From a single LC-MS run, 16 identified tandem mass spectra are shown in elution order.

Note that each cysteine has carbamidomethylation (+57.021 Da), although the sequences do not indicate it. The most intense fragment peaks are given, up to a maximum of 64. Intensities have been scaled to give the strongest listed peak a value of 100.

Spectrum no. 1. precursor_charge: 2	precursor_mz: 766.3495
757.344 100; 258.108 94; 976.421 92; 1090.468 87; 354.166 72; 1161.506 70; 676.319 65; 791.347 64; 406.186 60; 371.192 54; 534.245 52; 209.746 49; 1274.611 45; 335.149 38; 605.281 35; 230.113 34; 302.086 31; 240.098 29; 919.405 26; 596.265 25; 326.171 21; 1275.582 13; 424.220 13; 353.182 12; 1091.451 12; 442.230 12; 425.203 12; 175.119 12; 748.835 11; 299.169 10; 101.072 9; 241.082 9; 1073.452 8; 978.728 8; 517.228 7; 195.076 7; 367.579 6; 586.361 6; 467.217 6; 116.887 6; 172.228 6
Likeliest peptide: QELANGQDAAQACR [firm, 99%]
Matched intensity: 82% | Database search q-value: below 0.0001 | Order not fixed by the main ion series: Q1-E2
Interpreted peaks:
* 101.072 = a1
* 175.119 = y1
* 230.113 = a2
* 240.098 = b2-H2O
* 241.082 = b2-NH3
* 258.108 = b2
* 299.169 = int LAN
* 335.149 = y2
* 353.182 = b3-H2O
* 354.166 = b3-NH3
* 371.192 = b3
* 406.186 = y3
* 424.220 = b4-H2O
* 425.203 = b4-NH3
* 442.230 = b4
* 534.245 = y4
* 596.265 = b6-NH3
* 605.281 = y5
* 676.319 = y6
* 757.344 = p-H2O++
* 791.347 = y7
* 919.405 = y8
* 976.421 = y9
* 1073.452 = y10-NH3
* 1090.468 = y10
* 1161.506 = y11

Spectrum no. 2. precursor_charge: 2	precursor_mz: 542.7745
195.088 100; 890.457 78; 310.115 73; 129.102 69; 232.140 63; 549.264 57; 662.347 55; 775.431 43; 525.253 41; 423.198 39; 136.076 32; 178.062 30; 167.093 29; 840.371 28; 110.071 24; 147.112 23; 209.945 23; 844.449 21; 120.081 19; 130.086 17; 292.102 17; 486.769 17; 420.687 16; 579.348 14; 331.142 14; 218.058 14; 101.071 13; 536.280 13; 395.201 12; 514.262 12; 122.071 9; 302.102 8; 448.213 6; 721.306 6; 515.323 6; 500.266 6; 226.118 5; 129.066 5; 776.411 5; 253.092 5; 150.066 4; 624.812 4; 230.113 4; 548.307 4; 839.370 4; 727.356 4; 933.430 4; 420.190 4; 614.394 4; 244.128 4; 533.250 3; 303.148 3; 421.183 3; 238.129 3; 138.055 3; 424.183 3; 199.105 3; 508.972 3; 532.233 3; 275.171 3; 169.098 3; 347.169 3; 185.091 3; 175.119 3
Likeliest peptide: GHDLITTDGR [firm, 99%]
Matched intensity: 55% | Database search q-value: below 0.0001 | Order not fixed by the main ion series: none
Interpreted peaks:
* 110.071 = imm(H)
* 167.093 = a2
* 175.119 = y1
* 195.088 = b2
* 232.140 = y2
* 253.092 = int HD
* 292.102 = b3-H2O
* 310.115 = b3
* 347.169 = y3
* 395.201 = a4
* 423.198 = b4
* 448.213 = y4
* 514.262 = y9++
* 532.233 = y5-NH3
* 536.280 = b5
* 549.264 = y5
* 662.347 = y6
* 775.431 = y7
* 890.457 = y8

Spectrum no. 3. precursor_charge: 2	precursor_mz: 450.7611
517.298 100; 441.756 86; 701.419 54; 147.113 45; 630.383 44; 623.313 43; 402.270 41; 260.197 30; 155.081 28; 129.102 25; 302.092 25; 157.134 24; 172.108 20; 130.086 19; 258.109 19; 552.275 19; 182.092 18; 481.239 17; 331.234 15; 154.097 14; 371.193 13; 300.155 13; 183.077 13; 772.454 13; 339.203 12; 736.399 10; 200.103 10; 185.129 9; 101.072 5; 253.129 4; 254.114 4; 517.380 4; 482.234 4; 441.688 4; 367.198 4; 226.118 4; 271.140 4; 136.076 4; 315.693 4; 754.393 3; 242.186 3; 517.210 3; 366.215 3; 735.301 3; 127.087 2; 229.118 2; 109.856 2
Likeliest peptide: QAALDAALK [firm, 99%]
Matched intensity: 87% | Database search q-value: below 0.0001 | Order not fixed by the main ion series: none
Interpreted peaks:
* 101.072 = a1
* 129.102 = y1-H2O
* 130.086 = y1-NH3
* 147.113 = y1
* 157.134 = int AL-CO
* 172.108 = a2
* 182.092 = b2-H2O
* 183.077 = b2-NH3
* 185.129 = int AL
* 200.103 = b2
* 229.118 = int LD
* 242.186 = y2-H2O
* 253.129 = b3-H2O
* 254.114 = b3-NH3
* 258.109 = int DAA
* 260.197 = y2
* 271.140 = b3
* 300.155 = int ALD
* 315.693 = y6++
* 331.234 = y3
* 366.215 = b4-H2O
* 367.198 = b4-NH3
* 371.193 = int AALD
* 402.270 = y4
* 441.756 = p-H2O++
* 481.239 = b5-H2O
* 517.298 = y5
* 552.275 = b6-H2O
* 623.313 = b7-H2O
* 630.383 = y6
* 701.419 = y7
* 736.399 = b8-H2O
* 772.454 = y8

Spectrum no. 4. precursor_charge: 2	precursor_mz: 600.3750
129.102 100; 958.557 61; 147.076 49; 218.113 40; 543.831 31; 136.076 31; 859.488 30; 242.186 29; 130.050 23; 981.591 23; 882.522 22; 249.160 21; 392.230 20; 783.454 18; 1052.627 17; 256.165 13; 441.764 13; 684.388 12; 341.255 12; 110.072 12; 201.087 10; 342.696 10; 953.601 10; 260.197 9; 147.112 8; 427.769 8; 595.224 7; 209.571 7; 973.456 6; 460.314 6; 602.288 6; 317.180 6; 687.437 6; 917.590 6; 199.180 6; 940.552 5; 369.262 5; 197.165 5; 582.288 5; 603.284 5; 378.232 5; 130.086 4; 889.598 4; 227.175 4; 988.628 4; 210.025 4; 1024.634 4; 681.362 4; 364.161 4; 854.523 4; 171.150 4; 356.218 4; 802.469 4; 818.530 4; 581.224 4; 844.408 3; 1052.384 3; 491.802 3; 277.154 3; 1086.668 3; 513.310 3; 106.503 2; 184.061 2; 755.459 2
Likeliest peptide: IKVGDQVTVLK [good, 90%]
Matched intensity: 39% | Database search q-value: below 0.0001 | Order not fixed by the main ion series: Q6-V7, T8-V9
Interpreted peaks:
* 129.102 = y1-H2O
* 130.086 = y1-NH3
* 147.112 = y1
* 242.186 = b2
* 260.197 = y2
* 341.255 = b3
* 460.314 = y4
* 513.310 = b5
* 543.831 = y10++
* 687.437 = y6
* 802.469 = y7
* 859.488 = y8
* 940.552 = b9
* 958.557 = y9
* 1086.668 = y10
Probable second peptide in the scan: VLRPAM[+15.9949]VVVAQ/2 at m/z 599.85, with y1 147.076, y2 218.113, y3 317.180, b3 369.262, b6 684.388, b7 783.454, b8 882.522, b9 981.591, b10 1052.627

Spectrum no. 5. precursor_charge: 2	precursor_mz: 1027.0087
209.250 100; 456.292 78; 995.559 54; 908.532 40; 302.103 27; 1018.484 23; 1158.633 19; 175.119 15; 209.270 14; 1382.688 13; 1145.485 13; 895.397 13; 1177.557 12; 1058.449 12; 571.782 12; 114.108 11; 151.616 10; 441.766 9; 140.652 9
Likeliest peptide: AIEDNQSHYSPNAGIPALR [good, 90%]
Matched intensity: 55% | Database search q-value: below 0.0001 | Order not fixed by the main ion series: A1-H8, P11-I15, P16-L18
Interpreted peaks:
* 175.119 = y1
* 456.292 = y4
* 895.397 = b8
* 908.532 = y9
* 995.559 = y10
* 1018.484 = p-NH3++
* 1058.449 = b9
* 1145.485 = b10
* 1158.633 = y11

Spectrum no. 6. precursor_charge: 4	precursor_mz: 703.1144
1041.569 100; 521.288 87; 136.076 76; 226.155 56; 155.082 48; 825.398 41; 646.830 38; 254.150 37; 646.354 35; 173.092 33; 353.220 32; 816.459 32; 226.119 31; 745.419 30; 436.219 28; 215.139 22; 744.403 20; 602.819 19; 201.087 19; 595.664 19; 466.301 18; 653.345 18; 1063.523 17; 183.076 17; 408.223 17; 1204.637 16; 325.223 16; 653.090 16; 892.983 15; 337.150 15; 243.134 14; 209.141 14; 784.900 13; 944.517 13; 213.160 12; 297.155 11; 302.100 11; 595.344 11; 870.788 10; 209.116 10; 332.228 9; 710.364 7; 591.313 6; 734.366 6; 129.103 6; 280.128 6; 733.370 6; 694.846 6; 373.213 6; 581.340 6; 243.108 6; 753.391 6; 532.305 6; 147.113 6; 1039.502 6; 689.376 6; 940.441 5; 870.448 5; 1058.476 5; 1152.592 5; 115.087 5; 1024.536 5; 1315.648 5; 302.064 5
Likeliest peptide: EAPGVVLEDDPKNQIYPQAVNAEGKK [good, 90%]
Matched intensity: 81% | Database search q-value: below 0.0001 | Order not fixed by the main ion series: E1-A2, P3-D10, P11-I15, A22-E23, G24-K25
Interpreted peaks:
* 129.103 = y1-H2O
* 136.076 = imm(Y)
* 147.113 = y1
* 155.082 = int PG
* 173.092 = a2
* 183.076 = b2-H2O
* 201.087 = b2
* 213.160 = int VL
* 215.139 = int LE-CO
* 226.119 = int PQ
* 226.155 = int PK
* 243.108 = int NQ
* 243.134 = int LE
* 254.150 = int PGV
* 280.128 = b3-H2O
* 297.155 = int PQA
* 332.228 = y3
* 337.150 = b4-H2O
* 353.220 = int PGVV
* 373.213 = y7++
* 436.219 = b5-H2O
* 466.301 = int PGVVL
* 521.288 = y10++
* 532.305 = y5
* 581.340 = int PKNQI
* 595.344 = int PGVVLE
* 595.664 = y16+++
* 602.819 = y11++
* 646.354 = y6
* 653.090 = y24++++
* 653.345 = y24++++ M+1
* 744.403 = int PKNQIY
* 745.419 = y7
* 816.459 = y8
* 870.448 = y24+++
* 870.788 = y24+++ M+1
* 892.983 = y16++
* 944.517 = y9
* 1024.536 = y10-NH3
* 1041.569 = y10
* 1063.523 = y19-H2O++
* 1204.637 = y11

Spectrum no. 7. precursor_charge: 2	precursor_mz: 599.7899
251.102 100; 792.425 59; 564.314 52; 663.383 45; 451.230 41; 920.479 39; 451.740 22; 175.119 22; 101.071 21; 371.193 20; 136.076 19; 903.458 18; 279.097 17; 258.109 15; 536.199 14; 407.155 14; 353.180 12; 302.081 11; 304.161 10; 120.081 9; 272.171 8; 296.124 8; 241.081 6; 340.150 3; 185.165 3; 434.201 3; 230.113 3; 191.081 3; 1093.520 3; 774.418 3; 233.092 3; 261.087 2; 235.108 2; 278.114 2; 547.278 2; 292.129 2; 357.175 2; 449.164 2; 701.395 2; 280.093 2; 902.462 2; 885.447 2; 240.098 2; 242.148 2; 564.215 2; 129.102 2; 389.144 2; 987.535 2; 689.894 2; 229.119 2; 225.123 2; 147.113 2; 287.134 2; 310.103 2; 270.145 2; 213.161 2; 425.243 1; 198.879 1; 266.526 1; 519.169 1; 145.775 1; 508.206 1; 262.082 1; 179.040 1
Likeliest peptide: DYQEVIFER [firm, 99%]
Matched intensity: 82% | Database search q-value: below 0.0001 | Order not fixed by the main ion series: D1-Y2
Interpreted peaks:
* 101.071 = imm(Q)
* 120.081 = imm(F)
* 136.076 = imm(Y)
* 175.119 = y1
* 185.165 = int VI-CO
* 213.161 = int VI
* 229.119 = int EV
* 230.113 = int QE-CO
* 240.098 = int QE-H2O
* 251.102 = a2
* 258.109 = int QE
* 261.087 = b2-H2O
* 279.097 = b2
* 287.134 = y2-NH3
* 292.129 = int YQ
* 304.161 = y2
* 357.175 = int QEV
* 389.144 = b3-H2O
* 407.155 = b3
* 434.201 = y3-NH3
* 451.230 = y3
* 451.740 = y7-H2O++
* 508.206 = a4
* 519.169 = b4-NH3
* 536.199 = b4
* 564.314 = y4
* 663.383 = y5
* 774.418 = y6-H2O
* 792.425 = y6
* 903.458 = y7-NH3
* 920.479 = y7

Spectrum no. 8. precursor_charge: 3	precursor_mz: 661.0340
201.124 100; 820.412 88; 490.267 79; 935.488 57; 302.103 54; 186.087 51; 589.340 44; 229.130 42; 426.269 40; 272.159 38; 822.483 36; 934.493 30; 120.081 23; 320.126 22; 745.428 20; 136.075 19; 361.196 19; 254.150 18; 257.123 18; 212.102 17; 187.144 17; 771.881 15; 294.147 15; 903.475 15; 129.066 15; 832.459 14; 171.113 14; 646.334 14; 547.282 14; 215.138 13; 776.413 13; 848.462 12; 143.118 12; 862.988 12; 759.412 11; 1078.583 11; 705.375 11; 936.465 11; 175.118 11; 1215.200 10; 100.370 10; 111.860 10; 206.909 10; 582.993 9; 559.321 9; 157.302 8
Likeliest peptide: GAGAPIKNIQGAASGVVPVM[+15.9949]K [firm, 99%]
Matched intensity: 35% | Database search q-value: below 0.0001 | Order not fixed by the main ion series: G1-A2, P5-I9, Q10-A12, G15-V16, P18-V19, M20-K21
Interpreted peaks:
* 129.066 = b2
* 186.087 = b3
* 229.130 = a4
* 257.123 = b4
* 294.147 = y2
* 426.269 = y4-CH4SO
* 490.267 = y4
* 589.340 = y5
* 745.428 = y7
* 822.483 = b9
* 832.459 = y8
* 862.988 = y17++
* 1078.583 = b12

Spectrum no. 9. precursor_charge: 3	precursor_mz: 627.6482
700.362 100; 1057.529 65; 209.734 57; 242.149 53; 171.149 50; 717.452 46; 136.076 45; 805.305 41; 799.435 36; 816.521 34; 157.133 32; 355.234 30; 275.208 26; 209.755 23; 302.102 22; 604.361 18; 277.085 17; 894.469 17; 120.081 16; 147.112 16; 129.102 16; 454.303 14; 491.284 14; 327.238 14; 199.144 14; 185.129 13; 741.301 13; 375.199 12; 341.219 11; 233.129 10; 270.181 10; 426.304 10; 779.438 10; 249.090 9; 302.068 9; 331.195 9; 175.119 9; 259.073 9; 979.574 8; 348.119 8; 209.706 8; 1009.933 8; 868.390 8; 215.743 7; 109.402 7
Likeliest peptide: M[+15.9949]EADLDNPYVLITDKK [firm, 99%]
Matched intensity: 32% | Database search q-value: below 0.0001 | Order not fixed by the main ion series: M1-E2, D4-N7, T13-D14
Interpreted peaks:
* 129.102 = y1-H2O
* 136.076 = imm(Y)
* 147.112 = y1
* 249.090 = a2
* 259.073 = b2-H2O
* 275.208 = y2
* 277.085 = b2
* 348.119 = b3
* 491.284 = y4
* 604.361 = y5
* 717.452 = y6
* 741.301 = b7-CH4SO
* 805.305 = b7
* 816.521 = y7
* 979.574 = y8

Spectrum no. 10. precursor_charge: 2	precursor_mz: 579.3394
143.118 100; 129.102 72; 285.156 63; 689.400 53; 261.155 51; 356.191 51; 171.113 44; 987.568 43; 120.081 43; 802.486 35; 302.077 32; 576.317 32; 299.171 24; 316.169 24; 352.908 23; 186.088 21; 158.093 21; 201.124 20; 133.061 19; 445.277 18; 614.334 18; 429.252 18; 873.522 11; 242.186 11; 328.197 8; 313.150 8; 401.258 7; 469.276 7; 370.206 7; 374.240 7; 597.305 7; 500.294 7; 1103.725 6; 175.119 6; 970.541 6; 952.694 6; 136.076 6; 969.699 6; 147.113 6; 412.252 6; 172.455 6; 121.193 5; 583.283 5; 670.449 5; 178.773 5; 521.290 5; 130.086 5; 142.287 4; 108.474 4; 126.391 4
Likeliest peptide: AVNAILMALKN [firm, 99%]
Matched intensity: 67% | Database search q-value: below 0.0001 | Order not fixed by the main ion series: A1-V2
Interpreted peaks:
* 133.061 = y1
* 143.118 = a2
* 158.093 = int NA-CO
* 171.113 = b2
* 186.088 = int NA
* 242.186 = int LK
* 261.155 = y2
* 285.156 = b3
* 299.171 = int NAI
* 316.169 = int LMA
* 328.197 = a4
* 356.191 = b4
* 374.240 = y3
* 429.252 = int AILM
* 445.277 = y4
* 469.276 = b5
* 576.317 = y5
* 689.400 = y6
* 802.486 = y7
* 873.522 = y8
* 970.541 = y9-NH3
* 987.568 = y9

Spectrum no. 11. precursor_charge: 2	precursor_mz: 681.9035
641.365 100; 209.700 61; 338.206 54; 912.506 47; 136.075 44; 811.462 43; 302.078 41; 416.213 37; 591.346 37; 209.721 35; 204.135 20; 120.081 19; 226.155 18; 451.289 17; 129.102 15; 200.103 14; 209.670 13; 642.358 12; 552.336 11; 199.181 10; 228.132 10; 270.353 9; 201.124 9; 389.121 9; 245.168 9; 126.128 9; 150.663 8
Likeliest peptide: [-17.0265]-QILLTGIPKPDGK [firm, 99%]
Matched intensity: 56% | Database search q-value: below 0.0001 | Order not fixed by the main ion series: Q1-L3, G6-I7, P8-K9, P10-D11, G12-K13
Interpreted peaks:
* 129.102 = y1-H2O
* 204.135 = y2
* 226.155 = int PK
* 338.206 = b3
* 416.213 = y4
* 451.289 = b4
* 552.336 = b5
* 591.346 = b6-H2O
* 641.365 = y6
* 811.462 = y8
* 912.506 = y9

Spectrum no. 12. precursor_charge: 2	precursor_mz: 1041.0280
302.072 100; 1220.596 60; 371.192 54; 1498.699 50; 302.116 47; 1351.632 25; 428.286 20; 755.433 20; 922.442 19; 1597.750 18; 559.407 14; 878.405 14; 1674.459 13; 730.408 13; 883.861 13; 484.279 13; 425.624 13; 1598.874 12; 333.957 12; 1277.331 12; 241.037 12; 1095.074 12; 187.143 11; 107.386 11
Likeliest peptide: IEQIVFMGGAINTGNYTPR [good, 90%]
Matched intensity: 43% | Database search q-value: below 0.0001 | Order not fixed by the main ion series: I1-Q3, G8-I11, N12-R19
Interpreted peaks:
* 371.192 = b3
* 484.279 = b4
* 730.408 = b6
* 922.442 = y8
* 1220.596 = y12
* 1351.632 = y13
* 1498.699 = y14
* 1597.750 = y15

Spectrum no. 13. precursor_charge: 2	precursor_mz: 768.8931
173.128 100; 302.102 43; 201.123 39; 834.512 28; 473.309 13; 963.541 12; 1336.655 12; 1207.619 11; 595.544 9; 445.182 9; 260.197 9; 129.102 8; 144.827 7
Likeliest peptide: SIEDEETFLGGVLK [good, 90%]
Matched intensity: 77% | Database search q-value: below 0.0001 | Order not fixed by the main ion series: S1-I2, D4-E5, T7-L9, G10-V12, L13-K14
Interpreted peaks:
* 129.102 = y1-H2O
* 173.128 = a2
* 201.123 = b2
* 260.197 = y2
* 473.309 = y5
* 834.512 = y8
* 963.541 = y9
* 1207.619 = y11
* 1336.655 = y12

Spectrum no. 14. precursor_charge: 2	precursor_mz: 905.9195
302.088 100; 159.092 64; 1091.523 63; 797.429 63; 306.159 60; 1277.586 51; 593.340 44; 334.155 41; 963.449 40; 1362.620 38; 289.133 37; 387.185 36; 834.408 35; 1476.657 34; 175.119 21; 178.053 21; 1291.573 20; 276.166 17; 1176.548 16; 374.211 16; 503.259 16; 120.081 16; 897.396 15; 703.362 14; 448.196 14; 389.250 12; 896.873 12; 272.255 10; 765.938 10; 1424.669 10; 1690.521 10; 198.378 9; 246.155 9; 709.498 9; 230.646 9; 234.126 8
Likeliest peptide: TGIDFWQEMSIEQAR [good, 90%]
Matched intensity: 53% | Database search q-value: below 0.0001 | Order not fixed by the main ion series: T1-D4, S10-I11
Interpreted peaks:
* 120.081 = imm(F)
* 159.092 = imm(W)
* 175.119 = y1
* 246.155 = y2
* 306.159 = int FW-CO
* 334.155 = int FW
* 374.211 = y3
* 387.185 = b4
* 503.259 = y4
* 703.362 = y6
* 834.408 = y7
* 897.396 = p-NH3++
* 963.449 = y8
* 1091.523 = y9
* 1277.586 = y10
* 1291.573 = b11-NH3
* 1424.669 = y11

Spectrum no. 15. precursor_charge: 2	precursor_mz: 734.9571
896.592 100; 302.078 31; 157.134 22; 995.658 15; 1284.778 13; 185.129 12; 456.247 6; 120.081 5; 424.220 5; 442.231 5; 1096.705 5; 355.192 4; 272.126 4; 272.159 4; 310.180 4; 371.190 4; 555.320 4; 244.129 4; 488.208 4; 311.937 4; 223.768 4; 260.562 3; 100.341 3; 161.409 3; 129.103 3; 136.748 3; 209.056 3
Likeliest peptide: AISTTVPIIILTAR [good, 90%]
Matched intensity: 67% | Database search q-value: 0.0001 | Order not fixed by the main ion series: A1-I2, P7-R14
Interpreted peaks:
* 157.134 = a2
* 185.129 = b2
* 272.159 = b3
* 355.192 = b4-H2O
* 456.247 = b5-H2O
* 555.320 = b6-H2O
* 896.592 = y8
* 995.658 = y9
* 1096.705 = y10
* 1284.778 = y12

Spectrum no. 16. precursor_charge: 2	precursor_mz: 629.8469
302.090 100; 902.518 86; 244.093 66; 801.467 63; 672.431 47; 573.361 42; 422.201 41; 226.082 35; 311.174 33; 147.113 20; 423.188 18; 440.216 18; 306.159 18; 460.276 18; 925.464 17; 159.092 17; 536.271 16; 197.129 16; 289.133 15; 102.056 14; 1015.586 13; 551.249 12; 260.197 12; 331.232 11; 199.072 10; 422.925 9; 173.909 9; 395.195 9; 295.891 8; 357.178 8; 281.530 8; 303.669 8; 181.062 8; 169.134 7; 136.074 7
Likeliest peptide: ENLTEVLEALK [firm, 99%]
Matched intensity: 54% | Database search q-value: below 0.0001 | Order not fixed by the main ion series: E1-N2
Interpreted peaks:
* 102.056 = a1
* 147.113 = y1
* 226.082 = b2-H2O
* 244.093 = b2
* 260.197 = y2
* 331.232 = y3
* 357.178 = b3
* 440.216 = b4-H2O
* 460.276 = y4
* 573.361 = y5
* 672.431 = y6
* 801.467 = y7
* 902.518 = y8
* 1015.586 = y9

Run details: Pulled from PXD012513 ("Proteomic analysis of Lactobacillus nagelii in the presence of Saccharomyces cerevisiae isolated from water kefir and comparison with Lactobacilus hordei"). Conditions of this sample: organism: Liquorilactobacillus hordei; strain: TMW 1.1822; material: whole culture cells; treatment: none (single culture); time: 10 hour; medium: water kefir medium. The protein sample was treated with trypsin for digestion. Spectra were recorded on Q Exactive HF using HCD fragmentation.